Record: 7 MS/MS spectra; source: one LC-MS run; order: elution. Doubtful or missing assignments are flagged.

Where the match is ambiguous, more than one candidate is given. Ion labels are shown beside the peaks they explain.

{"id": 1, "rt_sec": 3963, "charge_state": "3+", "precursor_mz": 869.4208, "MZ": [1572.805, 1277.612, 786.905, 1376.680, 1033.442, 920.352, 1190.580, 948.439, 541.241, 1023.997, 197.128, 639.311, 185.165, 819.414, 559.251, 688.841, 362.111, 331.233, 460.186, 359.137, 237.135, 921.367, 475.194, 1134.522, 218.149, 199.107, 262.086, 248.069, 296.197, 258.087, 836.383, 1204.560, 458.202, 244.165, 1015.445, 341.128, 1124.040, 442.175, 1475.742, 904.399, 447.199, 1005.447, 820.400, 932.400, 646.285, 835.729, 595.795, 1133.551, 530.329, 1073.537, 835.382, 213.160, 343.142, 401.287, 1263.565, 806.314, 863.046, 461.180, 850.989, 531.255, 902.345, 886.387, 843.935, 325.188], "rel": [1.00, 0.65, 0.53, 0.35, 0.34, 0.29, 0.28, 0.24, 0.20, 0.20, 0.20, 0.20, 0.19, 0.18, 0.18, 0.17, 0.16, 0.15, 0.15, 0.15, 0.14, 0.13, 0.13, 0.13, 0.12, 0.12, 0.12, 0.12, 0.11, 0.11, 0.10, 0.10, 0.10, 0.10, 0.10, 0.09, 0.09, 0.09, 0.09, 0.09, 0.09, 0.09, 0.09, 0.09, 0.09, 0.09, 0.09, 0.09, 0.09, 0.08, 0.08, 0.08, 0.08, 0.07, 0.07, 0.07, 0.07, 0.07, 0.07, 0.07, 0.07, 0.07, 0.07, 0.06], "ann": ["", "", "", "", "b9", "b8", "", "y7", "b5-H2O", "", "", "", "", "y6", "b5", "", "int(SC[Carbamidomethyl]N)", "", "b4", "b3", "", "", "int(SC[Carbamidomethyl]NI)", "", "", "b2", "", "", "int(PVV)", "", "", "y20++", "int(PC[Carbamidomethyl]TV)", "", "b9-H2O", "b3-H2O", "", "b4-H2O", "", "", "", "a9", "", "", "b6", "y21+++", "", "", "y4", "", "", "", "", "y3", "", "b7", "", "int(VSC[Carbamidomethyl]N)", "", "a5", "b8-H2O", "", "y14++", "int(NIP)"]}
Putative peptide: TPC[Carbamidomethyl]TVSC[Carbamidomethyl]NIPVVSGK[Carboxymethyl]EC[Carbamidomethyl]EEIIR
Posterior probability: 40%
Measured neutral mass: 2605.241 Da

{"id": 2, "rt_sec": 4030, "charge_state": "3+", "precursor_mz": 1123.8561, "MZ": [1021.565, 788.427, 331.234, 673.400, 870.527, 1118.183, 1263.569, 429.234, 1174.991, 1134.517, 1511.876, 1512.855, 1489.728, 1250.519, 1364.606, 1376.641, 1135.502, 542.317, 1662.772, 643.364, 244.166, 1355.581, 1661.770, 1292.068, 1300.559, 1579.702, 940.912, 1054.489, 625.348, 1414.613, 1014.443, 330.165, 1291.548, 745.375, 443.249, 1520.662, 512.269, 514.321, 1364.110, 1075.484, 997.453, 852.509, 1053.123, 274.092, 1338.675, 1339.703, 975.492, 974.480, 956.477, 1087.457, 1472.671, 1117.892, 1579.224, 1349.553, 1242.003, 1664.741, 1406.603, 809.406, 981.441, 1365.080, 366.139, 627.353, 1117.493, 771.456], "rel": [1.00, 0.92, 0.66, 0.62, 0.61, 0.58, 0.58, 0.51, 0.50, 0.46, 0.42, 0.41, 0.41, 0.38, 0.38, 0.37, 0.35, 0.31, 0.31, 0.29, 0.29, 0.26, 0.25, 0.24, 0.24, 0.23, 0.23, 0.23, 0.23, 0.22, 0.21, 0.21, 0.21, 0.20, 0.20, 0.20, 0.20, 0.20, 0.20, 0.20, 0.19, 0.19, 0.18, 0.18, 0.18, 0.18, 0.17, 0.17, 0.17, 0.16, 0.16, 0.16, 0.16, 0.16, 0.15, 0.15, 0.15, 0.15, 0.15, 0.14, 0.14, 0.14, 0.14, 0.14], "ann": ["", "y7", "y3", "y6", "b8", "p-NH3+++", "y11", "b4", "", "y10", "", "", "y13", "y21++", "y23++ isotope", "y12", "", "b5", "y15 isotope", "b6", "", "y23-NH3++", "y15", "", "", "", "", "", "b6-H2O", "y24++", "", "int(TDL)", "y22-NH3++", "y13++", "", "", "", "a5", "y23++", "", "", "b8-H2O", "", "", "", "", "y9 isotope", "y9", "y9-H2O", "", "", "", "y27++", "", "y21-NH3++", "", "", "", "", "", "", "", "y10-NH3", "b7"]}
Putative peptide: LVTDLTKVHTE[Methyl]C[Carbamidomethyl]C[Carbamidomethyl]HGDLLEC[Carbamidomethyl]ADDRADLAK
Posterior probability: 65%
Measured neutral mass: 3368.546 Da

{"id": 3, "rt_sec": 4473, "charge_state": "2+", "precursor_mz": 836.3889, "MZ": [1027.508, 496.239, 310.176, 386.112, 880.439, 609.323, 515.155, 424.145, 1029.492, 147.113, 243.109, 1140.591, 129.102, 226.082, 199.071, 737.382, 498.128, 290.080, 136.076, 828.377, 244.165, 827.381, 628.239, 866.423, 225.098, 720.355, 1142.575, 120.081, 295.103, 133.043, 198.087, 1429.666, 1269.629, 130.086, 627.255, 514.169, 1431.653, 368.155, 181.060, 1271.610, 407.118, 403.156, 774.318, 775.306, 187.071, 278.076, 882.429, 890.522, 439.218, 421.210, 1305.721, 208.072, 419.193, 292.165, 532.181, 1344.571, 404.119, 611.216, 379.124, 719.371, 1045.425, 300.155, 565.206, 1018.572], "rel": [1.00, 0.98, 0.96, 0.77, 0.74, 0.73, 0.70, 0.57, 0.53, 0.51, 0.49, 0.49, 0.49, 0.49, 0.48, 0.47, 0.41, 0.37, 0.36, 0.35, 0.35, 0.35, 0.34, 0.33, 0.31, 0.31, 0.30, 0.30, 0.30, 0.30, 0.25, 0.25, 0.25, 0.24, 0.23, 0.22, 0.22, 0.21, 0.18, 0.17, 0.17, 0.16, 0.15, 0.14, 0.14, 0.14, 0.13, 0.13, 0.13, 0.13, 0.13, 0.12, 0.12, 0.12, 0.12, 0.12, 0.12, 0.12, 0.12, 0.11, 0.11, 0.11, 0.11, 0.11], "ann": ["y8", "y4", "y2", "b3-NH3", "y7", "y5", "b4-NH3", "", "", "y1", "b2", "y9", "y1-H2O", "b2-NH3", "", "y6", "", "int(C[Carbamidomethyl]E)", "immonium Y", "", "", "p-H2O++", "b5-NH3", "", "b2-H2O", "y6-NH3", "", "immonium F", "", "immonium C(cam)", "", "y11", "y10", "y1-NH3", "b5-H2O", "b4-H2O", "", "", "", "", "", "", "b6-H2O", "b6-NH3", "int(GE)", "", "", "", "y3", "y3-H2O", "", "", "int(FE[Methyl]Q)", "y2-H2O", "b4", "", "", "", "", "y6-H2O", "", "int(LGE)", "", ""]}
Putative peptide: QNC[Carbamidomethyl]ELFE[Methyl]QLGEYK
Posterior probability: 90%
Formula: C73H110N18O25S
Bond coverage: 11 of 12
Measured neutral mass: 1670.763 Da

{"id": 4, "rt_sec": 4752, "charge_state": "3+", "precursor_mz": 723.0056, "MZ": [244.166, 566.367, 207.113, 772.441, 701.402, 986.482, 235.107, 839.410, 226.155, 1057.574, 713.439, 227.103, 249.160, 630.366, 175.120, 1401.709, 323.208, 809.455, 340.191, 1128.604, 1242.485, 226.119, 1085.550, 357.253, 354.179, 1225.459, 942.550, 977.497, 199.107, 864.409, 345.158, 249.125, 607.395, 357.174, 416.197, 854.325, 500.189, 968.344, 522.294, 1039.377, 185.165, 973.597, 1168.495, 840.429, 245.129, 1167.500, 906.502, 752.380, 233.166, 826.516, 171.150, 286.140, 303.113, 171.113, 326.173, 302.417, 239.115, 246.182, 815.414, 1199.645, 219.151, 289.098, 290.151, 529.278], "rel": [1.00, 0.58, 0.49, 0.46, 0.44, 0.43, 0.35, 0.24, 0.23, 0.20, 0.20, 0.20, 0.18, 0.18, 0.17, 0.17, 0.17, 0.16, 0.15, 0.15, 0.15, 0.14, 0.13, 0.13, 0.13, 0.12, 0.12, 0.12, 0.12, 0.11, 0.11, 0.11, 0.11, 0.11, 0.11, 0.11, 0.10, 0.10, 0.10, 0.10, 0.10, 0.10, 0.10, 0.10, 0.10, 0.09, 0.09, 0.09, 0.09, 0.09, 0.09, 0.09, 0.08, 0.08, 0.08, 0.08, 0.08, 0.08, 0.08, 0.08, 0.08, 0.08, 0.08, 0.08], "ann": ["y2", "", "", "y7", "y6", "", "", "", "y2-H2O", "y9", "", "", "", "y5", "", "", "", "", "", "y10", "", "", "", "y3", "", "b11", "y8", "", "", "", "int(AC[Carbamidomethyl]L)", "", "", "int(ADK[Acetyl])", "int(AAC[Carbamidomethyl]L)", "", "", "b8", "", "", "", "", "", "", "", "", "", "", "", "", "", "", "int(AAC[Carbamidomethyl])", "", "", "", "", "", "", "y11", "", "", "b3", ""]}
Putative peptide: AAFTEC[Carbamidomethyl]C[Carbamidomethyl]QAADK[Acetyl]AAC[Carbamidomethyl]LLPK
Posterior probability: 90%
Formula: C91H147N25O30S3
Bond coverage: 10 of 18
Measured neutral mass: 2165.995 Da

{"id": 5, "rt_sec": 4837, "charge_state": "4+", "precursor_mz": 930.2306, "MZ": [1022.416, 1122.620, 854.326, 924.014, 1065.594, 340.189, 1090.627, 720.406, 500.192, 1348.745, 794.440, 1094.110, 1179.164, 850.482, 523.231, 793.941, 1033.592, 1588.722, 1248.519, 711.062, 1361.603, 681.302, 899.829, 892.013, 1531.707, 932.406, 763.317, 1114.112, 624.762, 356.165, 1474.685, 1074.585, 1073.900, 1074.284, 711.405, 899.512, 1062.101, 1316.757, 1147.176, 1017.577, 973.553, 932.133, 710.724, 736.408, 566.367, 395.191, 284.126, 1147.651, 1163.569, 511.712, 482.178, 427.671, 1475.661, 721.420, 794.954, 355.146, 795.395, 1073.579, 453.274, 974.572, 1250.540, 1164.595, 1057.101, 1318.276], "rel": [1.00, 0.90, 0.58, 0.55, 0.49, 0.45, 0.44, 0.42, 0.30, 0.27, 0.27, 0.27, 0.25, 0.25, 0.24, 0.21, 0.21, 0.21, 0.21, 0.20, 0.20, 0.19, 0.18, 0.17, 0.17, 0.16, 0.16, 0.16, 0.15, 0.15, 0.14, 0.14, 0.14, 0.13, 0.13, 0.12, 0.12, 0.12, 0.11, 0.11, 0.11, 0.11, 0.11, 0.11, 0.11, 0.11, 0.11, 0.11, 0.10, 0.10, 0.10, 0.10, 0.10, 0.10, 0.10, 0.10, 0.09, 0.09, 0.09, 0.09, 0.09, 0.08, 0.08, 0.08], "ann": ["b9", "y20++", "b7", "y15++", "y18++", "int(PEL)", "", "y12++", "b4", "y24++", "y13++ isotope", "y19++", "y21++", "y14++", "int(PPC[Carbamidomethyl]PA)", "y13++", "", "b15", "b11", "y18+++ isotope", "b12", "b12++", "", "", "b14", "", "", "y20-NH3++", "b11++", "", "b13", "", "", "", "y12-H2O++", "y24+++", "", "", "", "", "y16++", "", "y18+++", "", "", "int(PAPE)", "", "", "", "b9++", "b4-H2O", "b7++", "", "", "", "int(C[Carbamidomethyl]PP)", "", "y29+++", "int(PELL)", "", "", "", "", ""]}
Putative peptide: THTC[Carbamidomethyl]PPC[Carbamidomethyl]PAPELLGGPSVFLFPPKPKDTLM[Carbamidomethyl]ISR
Posterior probability: 20%
Not ruled out: THTC[Carbamidomethyl]PPC[Carbamidomethyl]PAPELLGGPSVFLFPPKPK[Carbamidomethyl]DTLMISR 5%; THTC[Carbamidomethyl]PPC[Carbamidomethyl]PAPELLGGPSVFLFPPK[Carbamidomethyl]PKDTLMISR 5%
Positional isomers that this scan does not fully resolve.
Measured neutral mass: 3716.893 Da

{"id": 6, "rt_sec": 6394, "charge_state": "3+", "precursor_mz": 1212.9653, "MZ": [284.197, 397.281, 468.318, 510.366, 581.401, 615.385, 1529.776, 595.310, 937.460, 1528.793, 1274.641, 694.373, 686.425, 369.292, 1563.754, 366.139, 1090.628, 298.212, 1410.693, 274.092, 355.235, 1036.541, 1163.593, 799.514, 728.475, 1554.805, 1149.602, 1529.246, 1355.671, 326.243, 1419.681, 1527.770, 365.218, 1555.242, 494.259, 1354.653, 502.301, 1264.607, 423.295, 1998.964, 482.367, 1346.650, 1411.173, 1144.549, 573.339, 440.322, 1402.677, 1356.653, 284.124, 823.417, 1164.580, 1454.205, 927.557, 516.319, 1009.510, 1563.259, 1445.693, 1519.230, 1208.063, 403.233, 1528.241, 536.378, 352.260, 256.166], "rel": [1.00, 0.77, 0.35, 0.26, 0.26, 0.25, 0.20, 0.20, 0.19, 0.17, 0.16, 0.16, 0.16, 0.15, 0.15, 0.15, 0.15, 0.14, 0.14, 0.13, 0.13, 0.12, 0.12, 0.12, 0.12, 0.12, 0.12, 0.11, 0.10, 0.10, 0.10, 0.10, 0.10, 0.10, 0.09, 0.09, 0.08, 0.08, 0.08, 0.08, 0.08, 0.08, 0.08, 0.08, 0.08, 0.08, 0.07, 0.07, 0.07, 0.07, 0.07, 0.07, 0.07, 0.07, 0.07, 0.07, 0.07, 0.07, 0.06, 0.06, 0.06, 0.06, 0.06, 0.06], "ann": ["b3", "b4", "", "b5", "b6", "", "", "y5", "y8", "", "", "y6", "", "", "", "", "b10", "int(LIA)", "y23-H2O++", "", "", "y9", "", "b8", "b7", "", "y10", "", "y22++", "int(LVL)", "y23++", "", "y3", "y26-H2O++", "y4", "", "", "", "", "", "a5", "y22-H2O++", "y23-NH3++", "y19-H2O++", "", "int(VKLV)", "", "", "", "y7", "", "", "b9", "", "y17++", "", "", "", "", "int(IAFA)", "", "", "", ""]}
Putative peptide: ALVLIAFAQYLQQC[Carbamidomethyl]PFEDH[Oxidation]VKLVNEVTEFAK
Posterior probability: 45%
Not ruled out: ALVLIAFAQYLQQC[Carbamidomethyl]P[Oxidation]FEDHVKLVNEVTEFAK 30%
Positional isomers that this scan does not fully resolve.
Measured neutral mass: 3635.874 Da

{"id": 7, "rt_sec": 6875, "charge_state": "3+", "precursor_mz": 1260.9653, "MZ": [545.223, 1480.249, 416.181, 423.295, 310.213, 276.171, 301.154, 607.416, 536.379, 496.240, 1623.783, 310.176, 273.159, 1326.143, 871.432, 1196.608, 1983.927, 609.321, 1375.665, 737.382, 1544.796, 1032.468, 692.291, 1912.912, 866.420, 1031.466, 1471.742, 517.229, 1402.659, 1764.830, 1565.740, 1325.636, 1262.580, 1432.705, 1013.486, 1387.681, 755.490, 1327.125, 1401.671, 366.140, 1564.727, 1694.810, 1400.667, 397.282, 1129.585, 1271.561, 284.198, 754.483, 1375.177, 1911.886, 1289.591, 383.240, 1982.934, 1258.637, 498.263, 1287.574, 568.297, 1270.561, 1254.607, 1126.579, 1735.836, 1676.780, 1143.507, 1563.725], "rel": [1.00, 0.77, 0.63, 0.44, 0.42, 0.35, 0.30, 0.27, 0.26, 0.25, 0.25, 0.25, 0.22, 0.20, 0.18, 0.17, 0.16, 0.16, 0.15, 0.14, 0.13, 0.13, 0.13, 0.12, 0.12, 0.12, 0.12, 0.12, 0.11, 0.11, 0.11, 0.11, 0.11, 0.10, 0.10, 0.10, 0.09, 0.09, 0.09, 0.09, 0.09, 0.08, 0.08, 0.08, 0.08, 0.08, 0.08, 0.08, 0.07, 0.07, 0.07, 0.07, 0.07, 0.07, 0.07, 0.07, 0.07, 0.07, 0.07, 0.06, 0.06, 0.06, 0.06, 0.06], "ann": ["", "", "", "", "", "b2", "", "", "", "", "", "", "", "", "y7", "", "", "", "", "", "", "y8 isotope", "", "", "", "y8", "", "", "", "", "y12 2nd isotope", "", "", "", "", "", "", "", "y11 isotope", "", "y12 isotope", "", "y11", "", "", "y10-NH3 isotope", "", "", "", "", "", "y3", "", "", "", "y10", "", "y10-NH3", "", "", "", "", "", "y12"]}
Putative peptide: FKDLGEEHFK[Carboxymethyl]GLVLIAFSQYLQQC[Carbamidomethyl]PFDEHVK
Posterior probability: 25%
Measured neutral mass: 3779.874 Da

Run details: Sample: Homo sapiens. The sample: material: wound fluid; clinical group: fingertip amputation wound; treatment: silicone finger cap. Cleavage enzyme: trypsin. Recorded on Q Exactive HF.